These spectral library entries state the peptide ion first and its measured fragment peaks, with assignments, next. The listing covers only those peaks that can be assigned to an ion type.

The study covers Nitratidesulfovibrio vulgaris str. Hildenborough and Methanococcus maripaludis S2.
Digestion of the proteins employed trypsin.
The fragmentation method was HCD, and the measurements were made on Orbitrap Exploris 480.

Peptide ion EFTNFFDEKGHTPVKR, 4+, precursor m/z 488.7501
- 102.06:122 (a1)
- 110.07:106 (imm. H)
- 120.08:1000 (imm. F)
- 175.12:205 (y1)
- 249.12:275 (a2)
- 250.17:173 (y4++)
- 259.11:123 (b2-H2O)
- 300.69:81 (y5++)
- 360.15:105 (b3-H2O)
- 388.73:87 (y7-H2O++)
- 438.57:111 (y11+++)
- 461.78:116 (y8++)
- 499.34:578 (y4)
- 517.30:107 (y9-H2O++)
- 517.79:76 (y9-NH3++)
- 526.30:188 (y9++)
- 574.81:151 (y10-H2O++)
- 583.82:400 (y10++)
- 600.39:158 (y5)
- 648.35:135 (y11-H2O++)
- 657.35:480 (y11++)
- 730.89:263 (y12++)
- 794.47:149 (y7)
Conf.: 0.99

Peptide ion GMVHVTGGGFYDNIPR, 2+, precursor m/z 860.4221
- 110.07:277 (imm. H)
- 161.07:21 (a2)
- 175.12:32 (y1)
- 189.07:39 (b2)
- 209.14:107 (int. VH-CO)
- 237.14:190 (int. VH)
- 255.15:33 (y2-NH3)
- 272.17:90 (y2)
- 336.20:33 (int. VHV)
- 397.20:171 (a4)
- 425.20:452 (b4)
- 496.27:169 (a5)
- 499.30:190 (y4)
- 524.27:330 (b5)
- 597.32:21 (a6)
- 607.30:23 (b6-H2O)
- 614.33:23 (y5)
- 625.31:102 (b6)
- 682.34:32 (b7)
- 707.85:42 (y13-H2O++)
- 716.85:286 (y13++)
- 739.36:22 (b8)
- 766.39:48 (y14++)
- 777.39:29 (y6)
- 851.41:70 (precursor-H2O++)
- 924.46:24 (y7)
- 943.45:18 (b10)
- 981.48:56 (y8)
- 1038.50:103 (y9)
- 1095.53:333 (y10)
- 1178.56:26 (y11-H2O)
- 1196.57:1000 (y11)
- 1221.54:34 (b12)
- 1295.64:411 (y12)
- 1432.71:77 (y13)
- 1448.67:25 (b14)
Conf.: 0.99

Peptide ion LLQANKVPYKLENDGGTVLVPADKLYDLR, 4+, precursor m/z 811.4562
- 101.07:101 (imm. Q)
- 175.12:70 (y1)
- 199.18:166 (a2)
- 227.18:90 (b2)
- 284.13:45 (int. PAD)
- 288.20:649 (y2)
- 355.24:93 (b3)
- 389.22:40 (int. PYK)
- 412.22:64 (int. PADK)
- 426.27:57 (b4)
- 545.80:622 (y9++)
- 566.30:90 (y4)
- 595.34:57 (y10++)
- 634.89:40 (b11++)
- 668.41:67 (b6)
- 679.38:102 (y5)
- 767.48:329 (b7)
- 808.95:62 (y15++)
- 813.95:48 (b14++)
- 826.12:47 (y22+++)
- 870.97:42 (b16++)
- 912.49:121 (b17-H2O++)
- 921.50:153 (b17++)
- 962.02:67 (b18-H2O++)
- 962.52:89 (b18-NH3++)
- 971.03:213 (b18++)
- 988.01:49 (y18++)
- 993.54:68 (y8)
- 1019.06:55 (b19-NH3++)
- 1044.57:62 (y19++)
- 1077.11:82 (b20++)
- 1090.59:1000 (y9)
- 1189.66:94 (y10)
- 1238.67:50 (y22++)
- 1302.74:57 (y11)
Conf.: 0.99